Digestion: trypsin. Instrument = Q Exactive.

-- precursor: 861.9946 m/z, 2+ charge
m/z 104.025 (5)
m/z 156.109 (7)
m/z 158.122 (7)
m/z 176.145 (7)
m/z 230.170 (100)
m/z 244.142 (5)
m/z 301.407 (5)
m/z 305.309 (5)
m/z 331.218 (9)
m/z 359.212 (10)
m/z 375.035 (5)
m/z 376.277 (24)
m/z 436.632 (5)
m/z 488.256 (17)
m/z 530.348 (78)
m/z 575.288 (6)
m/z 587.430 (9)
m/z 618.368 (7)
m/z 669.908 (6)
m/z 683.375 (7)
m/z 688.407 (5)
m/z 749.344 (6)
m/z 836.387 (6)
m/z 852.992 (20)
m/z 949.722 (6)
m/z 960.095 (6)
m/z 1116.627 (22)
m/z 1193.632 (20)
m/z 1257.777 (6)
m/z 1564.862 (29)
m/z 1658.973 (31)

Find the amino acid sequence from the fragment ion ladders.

The precursor ion at m/z 861.9946 carries charge 2+, so its neutral mass is 1721.975 Da.

The b-ion series, read from the N-terminus, with a start of 1.007 (one proton):
b1 359.212: +358.205 = E with the terminal +229.16
b2 488.256: +129.044 = E
b3 575.288: +87.032 = S
b5 749.344: +174.056 = perhaps S + S
b6 836.387: +87.043 = S
b7 1193.632: +357.245 = K(+229.16)
MH+ less water exceeds the last b ion by 511.34, corresponding to residues not identified by this step

Combined: [TMT6plex]-EES[174.056]SK[TMT6plex][511.34]. These steps give only the mass of each gap.

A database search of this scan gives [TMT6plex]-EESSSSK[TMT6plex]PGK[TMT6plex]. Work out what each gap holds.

SS accounts for the 174.056 gap (calc. 174.064).
PGK[TMT6plex] accounts for the 511.34 gap (calc. 511.332).
Peptide mass: 1721.977 Da (calculated).

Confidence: 99%
Identified fragments: y1 (376.28); y3 (530.35); y8++ (618.37); b1 (359.21); b2 (488.26); b3 (575.29); b5 (749.34); b6 (836.39); b7 (1193.63); a1 (331.22); parent-H2O++ (852.99); whole tag (230.17)